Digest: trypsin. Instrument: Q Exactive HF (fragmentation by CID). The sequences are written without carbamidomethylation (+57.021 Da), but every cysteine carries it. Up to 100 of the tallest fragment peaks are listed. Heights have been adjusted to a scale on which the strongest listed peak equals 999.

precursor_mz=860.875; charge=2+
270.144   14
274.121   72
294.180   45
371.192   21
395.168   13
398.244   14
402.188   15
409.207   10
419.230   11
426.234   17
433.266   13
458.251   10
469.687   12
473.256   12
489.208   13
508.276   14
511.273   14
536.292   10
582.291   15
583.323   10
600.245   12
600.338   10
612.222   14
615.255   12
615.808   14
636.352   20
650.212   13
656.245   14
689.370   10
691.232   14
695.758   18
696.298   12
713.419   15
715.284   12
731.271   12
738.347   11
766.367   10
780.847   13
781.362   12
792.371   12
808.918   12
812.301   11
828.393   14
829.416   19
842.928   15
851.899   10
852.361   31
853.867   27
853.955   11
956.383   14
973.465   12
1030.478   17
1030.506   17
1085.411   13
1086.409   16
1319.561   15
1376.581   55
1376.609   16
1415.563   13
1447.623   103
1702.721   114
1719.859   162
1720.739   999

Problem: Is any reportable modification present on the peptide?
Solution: None to report.

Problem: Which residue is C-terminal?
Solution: Lysine, written K.

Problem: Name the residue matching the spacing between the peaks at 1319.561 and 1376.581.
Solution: The residue mass of glycine (G) is 57.021, which matches the gap of 57.020.

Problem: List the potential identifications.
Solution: CLAGCEGAHEQVDFK (prob. 0.99)

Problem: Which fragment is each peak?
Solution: 294.18 is y2 +FK; 409.21 is y3 +D; 508.28 is y4 +V; 973.47 is y8; 1030.51 is y9 +G; 1319.56 is y11 +CE; 1376.58 is y12 +G; 1447.62 is y13 +A; 780.85 is y14²⁺ +L; 274.12 is b2 +CL; 1085.41 is b10; 469.69 is b9-H2O²⁺; 852.36 is p-NH3²⁺; 1720.74 is p; 1086.41 is b10+i